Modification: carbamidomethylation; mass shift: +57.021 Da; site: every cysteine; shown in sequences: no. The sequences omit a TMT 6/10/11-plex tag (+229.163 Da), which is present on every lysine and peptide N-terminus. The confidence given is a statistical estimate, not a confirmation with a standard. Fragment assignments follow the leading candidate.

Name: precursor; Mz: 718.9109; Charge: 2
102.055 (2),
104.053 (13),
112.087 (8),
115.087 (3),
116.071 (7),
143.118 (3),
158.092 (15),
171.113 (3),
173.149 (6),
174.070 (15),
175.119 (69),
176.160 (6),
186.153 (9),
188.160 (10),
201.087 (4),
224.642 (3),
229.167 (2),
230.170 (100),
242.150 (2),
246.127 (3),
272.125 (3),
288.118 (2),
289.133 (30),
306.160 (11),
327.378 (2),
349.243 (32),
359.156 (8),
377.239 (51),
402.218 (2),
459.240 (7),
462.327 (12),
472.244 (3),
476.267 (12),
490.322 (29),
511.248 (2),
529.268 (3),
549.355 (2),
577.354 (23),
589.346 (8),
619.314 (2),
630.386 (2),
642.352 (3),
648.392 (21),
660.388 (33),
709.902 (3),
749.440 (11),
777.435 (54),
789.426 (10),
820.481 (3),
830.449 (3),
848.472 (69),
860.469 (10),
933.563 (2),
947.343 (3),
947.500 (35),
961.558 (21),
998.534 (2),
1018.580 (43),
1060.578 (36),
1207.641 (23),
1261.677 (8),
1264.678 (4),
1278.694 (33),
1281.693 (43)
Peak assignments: y1 +R 175.119 | y2 +M 306.160 | y4 +GI 476.267 | y5 +I 589.346 | y6 +A 660.388 | y7 +E 789.426 | y8 +A 860.469 | y9 +S 947.500 | y10 +L 1060.578 | b1 +F 377.239 | b2 +L 490.322 | b3 +S 577.354 | b4 +A 648.392 | b5 +E 777.435 | b6 +A 848.472 | b7 +I 961.558 | b8 +G 1018.580 | y1-NH3 158.092 | y2-NH3 289.133 | y3-NH3 402.218 | y4-NH3 459.240 | b4-H2O 630.386 | a1 349.243 | a2 462.327 | a3 549.355 | a5 749.440 | a6 820.481 | a7 933.563 | precursor-H2O++ 709.902 | IG-CO internal 143.118 | IG internal 171.113 | AE internal 201.087 | AIG internal 242.150 | AEA internal 272.125 | SAE internal 288.118 | SAEA internal 359.156 | immonium E 102.055 | immonium M 104.053 | immonium R-NH3 112.087 | whole tag 230.170
Top candidate: FLSAEAIGIMR
Est. probability: 99%
Also possible: nothing close
PTMs: only the fixed ones
Formula: C62[13C]4H110N15[15N]O17S
Matched intensity: 80%
Cleavages seen: 10 of 10
Source protein: Serine/threonine-protein kinase N1 (PKN1, Q16512)
Species: Homo sapiens
Residues the ladder does not order: none

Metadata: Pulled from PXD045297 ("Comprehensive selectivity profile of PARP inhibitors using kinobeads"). The sample material stems from Homo sapiens. Lysate mix (HEK293, K-562, placenta, HepG2) incubated with kinobeads and inhibitor dose series (30 uM start, 5-fold dilution); TMT labelled, no offline fractionation, Orbitrap LC-MS/MS. The sample: material: lysate mix of HEK293, K-562, HepG2 cells and placenta; method: kinobeads pull-down, TMT labelled. Protein cleavage by trypsin.